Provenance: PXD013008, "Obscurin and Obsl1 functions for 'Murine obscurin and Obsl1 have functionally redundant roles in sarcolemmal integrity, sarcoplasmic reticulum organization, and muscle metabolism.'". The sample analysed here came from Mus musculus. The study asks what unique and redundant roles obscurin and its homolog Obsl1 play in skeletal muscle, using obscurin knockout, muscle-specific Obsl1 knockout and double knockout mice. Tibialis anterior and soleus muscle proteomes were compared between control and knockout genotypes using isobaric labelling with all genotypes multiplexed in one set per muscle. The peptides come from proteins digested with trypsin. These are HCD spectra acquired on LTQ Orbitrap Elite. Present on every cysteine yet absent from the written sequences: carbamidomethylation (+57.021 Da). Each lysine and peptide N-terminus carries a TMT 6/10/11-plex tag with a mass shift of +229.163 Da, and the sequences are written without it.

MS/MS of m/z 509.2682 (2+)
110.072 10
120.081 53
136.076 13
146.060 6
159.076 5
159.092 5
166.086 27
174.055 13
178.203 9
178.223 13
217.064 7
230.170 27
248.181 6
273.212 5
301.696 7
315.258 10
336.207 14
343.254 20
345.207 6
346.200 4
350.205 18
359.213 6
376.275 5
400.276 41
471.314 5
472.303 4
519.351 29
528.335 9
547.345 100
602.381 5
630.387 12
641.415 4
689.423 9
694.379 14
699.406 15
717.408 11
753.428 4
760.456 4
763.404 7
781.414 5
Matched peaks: [(166.09, "y1"), (343.25, "b1"), (400.28, "b2"), (547.35, "b3"), (694.38, "b4"), (781.41, "b5"), (763.40, "b5-H2O"), (315.26, "a1"), (519.35, "a3"), (159.08, "int(SA)"), (120.08, "immonium F"), (230.17, "tag ion")]
Putative peptide: LGFM(+15.99)SAF
Estimated probability: 99%
Competing matches: none found
PTMs: oxidation on M4
Formula: C45[13C]4H73N8[15N]O12S
Theoretical neutral mass: 1016.5204 Da
Precursor error: +1.4 ppm
Matched intensity: 59%
From protein: Dihydrolipoyllysine-residue succinyltransferase component of 2-oxoglutarate dehydrogenase complex, mitochondrial (Dlst, Q9D2G2)
Location: 279-285
Termini: one end was not made by the enzyme
Residues the ladder does not order: none